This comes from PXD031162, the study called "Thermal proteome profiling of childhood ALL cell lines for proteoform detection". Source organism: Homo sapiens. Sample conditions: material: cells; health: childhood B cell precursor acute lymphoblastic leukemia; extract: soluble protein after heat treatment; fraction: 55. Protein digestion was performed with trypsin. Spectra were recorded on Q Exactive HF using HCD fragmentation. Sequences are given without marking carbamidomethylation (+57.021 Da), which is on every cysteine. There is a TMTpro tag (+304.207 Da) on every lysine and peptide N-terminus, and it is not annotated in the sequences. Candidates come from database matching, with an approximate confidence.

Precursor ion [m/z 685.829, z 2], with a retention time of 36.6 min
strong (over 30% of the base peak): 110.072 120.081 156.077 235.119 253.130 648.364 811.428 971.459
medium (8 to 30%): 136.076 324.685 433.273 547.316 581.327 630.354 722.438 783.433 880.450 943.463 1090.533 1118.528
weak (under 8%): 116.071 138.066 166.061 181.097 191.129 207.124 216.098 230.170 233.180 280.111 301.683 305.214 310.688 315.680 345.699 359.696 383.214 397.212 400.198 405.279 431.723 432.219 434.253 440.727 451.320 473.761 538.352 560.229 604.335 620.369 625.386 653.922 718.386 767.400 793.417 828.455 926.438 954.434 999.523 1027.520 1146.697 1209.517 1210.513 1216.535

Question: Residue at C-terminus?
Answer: Histidine (H).

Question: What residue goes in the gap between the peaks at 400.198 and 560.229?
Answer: They sit 160.031 apart, and that matches cysteine (C) with carbamidomethylation (residue mass 160.031).

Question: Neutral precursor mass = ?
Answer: Mass (neutral) 1369.643 Da, computed as (m/z − 1.00728) × 2.

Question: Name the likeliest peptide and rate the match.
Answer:
- QNTYCFPH (0.99)

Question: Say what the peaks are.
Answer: [(156.077, "y1"), (253.130, "y2"), (400.198, "y3"), (560.229, "y4"), (433.273, "b1"), (547.316, "b2"), (648.364, "b3"), (811.428, "b4"), (971.459, "b5"), (1118.528, "b6"), (138.066, "y1-H2O"), (235.119, "y2-H2O"), (630.354, "b3-H2O"), (793.417, "b4-H2O"), (954.434, "b5-NH3"), (405.279, "a1"), (620.369, "a3"), (783.433, "a4"), (943.463, "a5"), (1090.533, "a6"), (216.098, "NT internal"), (110.072, "imm H"), (120.081, "imm F"), (136.076, "imm Y"), (305.214, "intact tag")]

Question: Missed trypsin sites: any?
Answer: Count: 0.